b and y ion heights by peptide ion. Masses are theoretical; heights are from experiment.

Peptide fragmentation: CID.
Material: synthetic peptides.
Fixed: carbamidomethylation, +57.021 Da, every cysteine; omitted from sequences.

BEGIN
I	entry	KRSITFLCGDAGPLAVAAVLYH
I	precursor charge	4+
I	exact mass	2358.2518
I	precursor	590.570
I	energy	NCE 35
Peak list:
(301.67;30) y5(2+)
(319.14;150) y2
(337.19;40) y6(2+)
(386.72;60) y7(2+)
(422.24;10) y8(2+)
(432.22;150) y3
(468.57;80) b13(3+)
(485.32;10) b4
(503.78;20) b8(2+)
(506.27;70) b14(3+)
(527.31;20) y10(2+)
(529.95;620) b15(3+)
(531.29;360) y4
(532.29;100) b9(2+)
(562.97;520) b16(3+)
(602.33;380) y5
(610.33;280) b18(3+)
(625.32;10) b11(2+)
(643.35;480) b19(3+)
(653.83;100) b12(2+)
(673.37;350) y6
(677.36;10) y14(2+)
(681.05;450) b20(3+)
(702.36;20) b13(2+)
(733.44;10) b6
(735.40;40) b21(3+)
(744.39;20) y21(3+)
(757.38;60) y15(2+)
(758.90;210) b14(2+)
(772.44;80) y7
(794.42;1000) b15(2+)
(843.95;600) b16(2+)
(846.52;20) b7
(879.47;180) b17(2+)
(914.99;180) b18(2+)
(964.52;130) b19(2+)
(1021.07;10) b20(2+)
END

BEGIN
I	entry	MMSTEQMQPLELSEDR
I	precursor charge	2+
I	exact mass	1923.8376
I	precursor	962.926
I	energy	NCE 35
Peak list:
(290.15;60) y2
(350.12;20) b3
(419.19;50) y3
(451.17;40) b4
(506.22;490) y4
(543.77;70) y9(2+)
(580.21;40) b5
(619.30;810) y5
(673.32;110) y11(2+)
(708.27;200) b6
(748.35;410) y6
(788.37;80) y13(2+)
(831.89;190) y14(2+)
(839.31;340) b7
(861.43;90) y7
(897.41;50) y15(2+)
(958.48;170) y8
(967.37;40) b8
(1064.42;80) b9
(1086.54;1000) y9
(1177.51;190) b10
(1217.58;630) y10
(1306.55;290) b11
(1345.64;440) y11
(1419.63;320) b12
(1474.68;100) y12
(1506.66;80) b13
(1575.73;60) y13
(1635.71;50) b14
(1662.76;60) y14
(1750.73;30) b15
END

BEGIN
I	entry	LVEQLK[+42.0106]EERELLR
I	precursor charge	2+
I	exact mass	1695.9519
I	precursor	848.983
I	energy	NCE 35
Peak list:
(288.20;100) y2
(342.20;60) b3
(401.29;290) y3
(408.24;50) y6(2+)
(470.26;90) b4
(472.76;20) y7(2+)
(506.27;60) b8(2+)
(530.33;370) y4
(557.81;50) y8(2+)
(583.34;100) b5
(584.32;100) b9(2+)
(614.36;100) y9(2+)
(648.84;180) b10(2+)
(678.39;1000) y10(2+)
(686.43;530) y5
(705.39;70) b11(2+)
(742.91;250) y11(2+)
(753.45;140) b6
(761.93;40) b12(2+)
(792.44;120) y12(2+)
(815.47;550) y6
(882.49;140) b7
(944.52;70) y7
(1011.54;110) b8
(1114.62;70) y8
(1167.64;290) b9
(1227.71;40) y9
(1296.68;530) b10
(1355.76;20) y10
(1409.76;290) b11
(1522.85;780) b12
END

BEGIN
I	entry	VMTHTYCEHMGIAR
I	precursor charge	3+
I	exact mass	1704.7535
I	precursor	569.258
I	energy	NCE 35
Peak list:
(175.12;20) y1
(231.12;60) b2
(246.16;40) y2
(332.16;40) b3
(342.68;90) y6(2+)
(359.24;30) y3
(367.17;10) b6(2+)
(407.21;20) y7(2+)
(416.26;280) y4
(447.19;10) b7(2+)
(469.22;70) b4
(487.22;800) y8(2+)
(511.71;30) b8(2+)
(547.30;390) y5
(580.24;120) b9(2+)
(619.28;360) y10(2+)
(645.76;150) b10(2+)
(674.27;40) b11(2+)
(684.36;90) y6
(687.81;460) y11(2+)
(730.81;90) b12(2+)
(733.33;10) b6
(738.33;1000) y12(2+)
(766.33;40) b13(2+)
(803.85;150) y13(2+)
(813.40;70) y7
(893.36;20) b7
(973.43;30) y8
(1022.41;60) b8
(1136.50;20) y9
(1237.55;30) y10
END

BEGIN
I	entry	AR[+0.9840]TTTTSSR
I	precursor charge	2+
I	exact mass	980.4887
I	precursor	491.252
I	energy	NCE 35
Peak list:
(175.12;10) y1
(229.13;210) b2
(262.15;40) y2
(330.18;170) b3
(349.18;90) y3
(377.19;60) y7(2+)
(431.22;20) b4
(450.23;160) y4
(455.73;40) y8(2+)
(532.27;20) b5
(551.28;110) y5
(633.32;10) b6
(652.33;280) y6
(753.37;1000) y7
END

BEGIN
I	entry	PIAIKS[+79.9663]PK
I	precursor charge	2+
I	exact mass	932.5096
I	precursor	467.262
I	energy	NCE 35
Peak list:
(211.14;130) b2
(244.17;150) y2
(282.18;80) b3
(362.19;30) y6(2+)
(395.27;80) b4
(411.16;70) y3
(418.74;1000) y7(2+)
(523.36;50) b5
(539.26;70) y4
(652.34;80) y5
(690.36;20) b6
(723.38;480) y6
(787.41;20) b7
(836.46;20) y7
END

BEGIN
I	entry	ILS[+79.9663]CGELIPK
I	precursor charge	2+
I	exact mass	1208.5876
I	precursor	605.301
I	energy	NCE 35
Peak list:
(227.18;220) b2
(244.17;1000) y2
(357.25;350) y3
(394.17;90) b3
(408.72;30) y7(2+)
(470.33;1000) y4
(492.22;80) y8(2+)
(548.76;330) y9(2+)
(554.20;110) b4
(599.38;60) y5
(611.23;10) b5
(656.40;140) y6
(740.27;40) b6
(816.43;180) y7
(853.35;30) b7
(966.44;140) b8
(983.43;550) y8
(1063.49;50) b9
(1096.51;20) y9
END

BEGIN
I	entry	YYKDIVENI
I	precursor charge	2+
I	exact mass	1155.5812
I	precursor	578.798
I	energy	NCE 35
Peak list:
(246.14;400) y2
(327.13;260) b2
(375.19;320) y3
(391.71;30) b6(2+)
(455.23;130) b3
(456.23;200) b7(2+)
(474.26;360) y4
(497.27;10) y8(2+)
(513.25;530) b8(2+)
(570.26;530) b4
(587.34;20) y5
(683.34;580) b5
(702.37;130) y6
(782.41;1000) b6
(830.46;740) y7
(911.45;890) b7
(993.53;60) y8
(1025.49;330) b8
END

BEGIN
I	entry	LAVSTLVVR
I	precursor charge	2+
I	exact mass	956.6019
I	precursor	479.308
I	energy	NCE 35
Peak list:
(175.12;90) y1
(185.13;520) b2
(274.19;160) y2
(284.20;220) b3
(294.20;20) y5(2+)
(371.23;180) b4
(373.26;360) y3
(387.25;230) y7(2+)
(422.77;80) y8(2+)
(472.28;110) b5
(486.34;290) y4
(585.36;240) b6
(587.39;270) y5
(674.42;860) y6
(684.43;100) b7
(773.49;1000) y7
(783.50;80) b8
(844.53;100) y8
END